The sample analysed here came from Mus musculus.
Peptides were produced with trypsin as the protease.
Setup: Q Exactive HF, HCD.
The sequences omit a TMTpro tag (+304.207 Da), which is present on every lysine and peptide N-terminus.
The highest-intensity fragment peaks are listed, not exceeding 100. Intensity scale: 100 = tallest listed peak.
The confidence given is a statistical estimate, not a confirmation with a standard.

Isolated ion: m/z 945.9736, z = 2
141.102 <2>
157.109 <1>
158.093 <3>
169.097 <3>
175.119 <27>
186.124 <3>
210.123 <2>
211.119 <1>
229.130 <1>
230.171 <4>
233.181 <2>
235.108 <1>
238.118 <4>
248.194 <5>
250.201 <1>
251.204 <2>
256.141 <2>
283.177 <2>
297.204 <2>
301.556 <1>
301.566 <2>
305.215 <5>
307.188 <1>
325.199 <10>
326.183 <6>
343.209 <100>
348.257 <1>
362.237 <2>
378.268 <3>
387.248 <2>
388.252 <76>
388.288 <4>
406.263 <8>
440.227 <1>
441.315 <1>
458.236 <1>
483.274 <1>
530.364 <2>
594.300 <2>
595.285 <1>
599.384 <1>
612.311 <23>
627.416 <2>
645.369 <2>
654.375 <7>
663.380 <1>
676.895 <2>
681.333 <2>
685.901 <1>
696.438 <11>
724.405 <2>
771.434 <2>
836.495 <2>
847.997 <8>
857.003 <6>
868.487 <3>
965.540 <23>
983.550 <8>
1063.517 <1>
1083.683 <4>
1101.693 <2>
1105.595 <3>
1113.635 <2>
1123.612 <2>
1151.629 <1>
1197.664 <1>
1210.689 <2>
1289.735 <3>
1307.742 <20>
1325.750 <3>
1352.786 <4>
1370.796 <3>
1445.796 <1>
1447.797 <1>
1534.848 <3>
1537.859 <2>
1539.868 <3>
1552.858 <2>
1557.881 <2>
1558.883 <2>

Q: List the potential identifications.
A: T(+79.97)PPKS(+79.97)PGDPAR - secure

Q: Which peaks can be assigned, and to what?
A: 141.102 (internal PA-CO), 157.109 (y1-H2O), 158.093 (y1-NH3), 169.097 (internal PA), 175.119 (y1), 229.130 (y2-NH3), 305.215 (whole tag), 325.199 (y3-H2O), 326.183 (y3-NH3), 343.209 (y3), 440.227 (y4-H2O), 458.236 (y4), 530.364 (internal PK), 594.300 (y6-H2O), 595.285 (y6-NH3), 612.311 (y6), 627.416 (internal PPK), 654.375 (y10-H3PO4++), 681.333 (y7-H3PO4), 1113.635 (y8-H3PO4), 1210.689 (y9-H3PO4), 1307.742 (y10-H3PO4)

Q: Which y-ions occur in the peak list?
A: y1, y3, y4 and y6.

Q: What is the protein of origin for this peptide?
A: Tubulin polymerization-promoting protein (Tppp, Q7TQD2), residues 15 to 25.

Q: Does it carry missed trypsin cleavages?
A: Missed cleavage count: 1; located after K4.